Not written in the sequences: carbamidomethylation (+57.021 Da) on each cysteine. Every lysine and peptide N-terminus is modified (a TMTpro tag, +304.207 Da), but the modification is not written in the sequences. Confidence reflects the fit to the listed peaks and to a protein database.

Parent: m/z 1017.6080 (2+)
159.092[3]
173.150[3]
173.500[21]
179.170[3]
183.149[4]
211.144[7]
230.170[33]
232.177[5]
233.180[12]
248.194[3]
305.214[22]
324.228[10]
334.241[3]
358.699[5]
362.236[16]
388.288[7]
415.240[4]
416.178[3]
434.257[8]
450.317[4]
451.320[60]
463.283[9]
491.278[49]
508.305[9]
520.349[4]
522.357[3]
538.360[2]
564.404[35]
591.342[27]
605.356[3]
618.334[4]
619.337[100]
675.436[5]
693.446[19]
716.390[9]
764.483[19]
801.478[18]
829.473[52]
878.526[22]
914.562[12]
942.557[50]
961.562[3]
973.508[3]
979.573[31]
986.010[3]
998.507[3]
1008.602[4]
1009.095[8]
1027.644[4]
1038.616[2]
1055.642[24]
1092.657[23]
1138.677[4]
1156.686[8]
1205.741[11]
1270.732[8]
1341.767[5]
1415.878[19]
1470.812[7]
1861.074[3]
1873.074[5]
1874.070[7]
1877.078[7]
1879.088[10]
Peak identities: 183.149 [int(PL-CO)], 211.144 [int(PL)], 305.214 [tag ion], 324.228 [int(PLL)], 334.241 [a1], 362.236 [b1], 416.178 [int(TNAE)], 451.320 [y1], 463.283 [a2], 491.278 [b2], 538.360 [int(PLLLT)], 564.404 [y2], 591.342 [a3], 619.337 [b3], 675.436 [y3-H2O], 693.446 [y3], 716.390 [b4], 764.483 [y4], 801.478 [a5], 829.473 [b5], 878.526 [y5], 914.562 [a6], 942.557 [b6], 961.562 [y6-H2O], 979.573 [y6], 1008.602 [prec-H2O²⁺], 1009.095 [prec-NH3²⁺], 1027.644 [a7], 1038.616 [b7-NH3], 1055.642 [b7], 1092.657 [y7], 1138.677 [b8-H2O], 1156.686 [b8], 1205.741 [y8], 1270.732 [b9], 1341.767 [b10], 1415.878 [y10], 1470.812 [b11]
Potential peptides:
  GEQPLLLTNAELK (prob. 99%)
Mods: only the fixed ones
Molecular formula: C79[13C]14H158N18[15N]4O27
Theoretical neutral mass: 2033.2018 Da
Mass error: -0.2 ppm
Share of listed intensity explained: 81%
Backbone bonds with an ion: 12 of 12

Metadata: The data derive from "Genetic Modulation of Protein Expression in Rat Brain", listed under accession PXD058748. Sample from Rattus norvegicus. Experimental condition: material: whole brain. The digest was prepared with trypsin. Instrument: Orbitrap Fusion, HCD.